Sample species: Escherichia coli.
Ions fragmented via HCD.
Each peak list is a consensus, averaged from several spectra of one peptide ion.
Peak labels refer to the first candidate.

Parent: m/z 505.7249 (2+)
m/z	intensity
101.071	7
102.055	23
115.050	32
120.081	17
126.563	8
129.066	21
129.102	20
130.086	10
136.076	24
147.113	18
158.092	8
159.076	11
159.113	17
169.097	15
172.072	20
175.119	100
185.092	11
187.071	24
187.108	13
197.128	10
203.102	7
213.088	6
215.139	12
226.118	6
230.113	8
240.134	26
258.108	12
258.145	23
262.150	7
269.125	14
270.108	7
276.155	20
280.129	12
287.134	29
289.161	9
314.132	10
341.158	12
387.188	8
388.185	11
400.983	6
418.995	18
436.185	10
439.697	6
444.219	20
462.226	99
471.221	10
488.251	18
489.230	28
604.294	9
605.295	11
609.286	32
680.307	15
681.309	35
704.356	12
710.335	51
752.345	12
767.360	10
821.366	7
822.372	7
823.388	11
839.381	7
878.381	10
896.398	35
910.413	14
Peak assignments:
102.055,imm E
115.050,b1
120.081,imm F
129.102,y1-H2O
130.086,y1-NH3
147.113,y1
172.072,b2
258.145,y2-H2O
276.155,y2
387.188,y3-H2O
439.697,y8-H2O++
609.286,y5
710.335,y6
821.366,y7-H2O
822.372,y7-H2O 13C
839.381,y7
878.381,y8-H2O
896.398,y8
Peptide candidates:
  (+43.01)-AGETFGEEK (very strong)
Formula: C42H63N11O18
Protein: Phosphoenolpyruvate-protein phosphotransferase (ptsI, P08839)
Location: 61-69
Organism: Escherichia coli
Order taken from the database: F5-E7